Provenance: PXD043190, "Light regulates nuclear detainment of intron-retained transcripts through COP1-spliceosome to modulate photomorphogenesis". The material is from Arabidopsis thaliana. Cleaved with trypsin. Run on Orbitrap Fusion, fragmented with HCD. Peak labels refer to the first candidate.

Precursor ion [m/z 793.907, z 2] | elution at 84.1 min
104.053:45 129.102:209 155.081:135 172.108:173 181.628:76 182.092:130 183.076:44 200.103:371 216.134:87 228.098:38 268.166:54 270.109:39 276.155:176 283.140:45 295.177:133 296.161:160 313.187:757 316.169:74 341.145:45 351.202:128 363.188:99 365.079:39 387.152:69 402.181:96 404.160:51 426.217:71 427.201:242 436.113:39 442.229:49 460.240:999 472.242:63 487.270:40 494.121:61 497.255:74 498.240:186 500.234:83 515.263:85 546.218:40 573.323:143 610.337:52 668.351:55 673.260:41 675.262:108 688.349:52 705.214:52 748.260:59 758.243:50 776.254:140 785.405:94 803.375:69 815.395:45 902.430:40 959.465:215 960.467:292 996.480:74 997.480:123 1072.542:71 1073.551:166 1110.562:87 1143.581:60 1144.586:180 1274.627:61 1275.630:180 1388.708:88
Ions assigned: immonium M = 104.053, a2 = 172.108, b2-18 = 182.092, b2-17 = 183.076, b2 = 200.103, int SK = 216.134, y2 = 276.155, b3-18 = 295.177, b3-17 = 296.161, b3 = 313.187, int AIM = 316.169, y3 = 363.188, int GVDD = 387.152, b4-18 = 426.217, b4-17 = 427.201, y4-18 = 442.229, y4 = 460.240, a5 = 487.270, b5-18 = 497.255, b5-17 = 498.240, b5 = 515.263, y5 = 573.323, b6-18 = 610.337, y6 = 688.349, y7 = 803.375, y9 = 959.465, b10-18 = 996.480, y10 = 1072.542, y11 = 1143.581, y12 = 1274.627
Best match: QAIMAIGVDDIPSKE, probability 0.99
Mods: none | Bonds covered: 11 of 14 | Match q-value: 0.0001 | Measured neutral mass: 1585.799 Da | Cleavage: one end was not made by the enzyme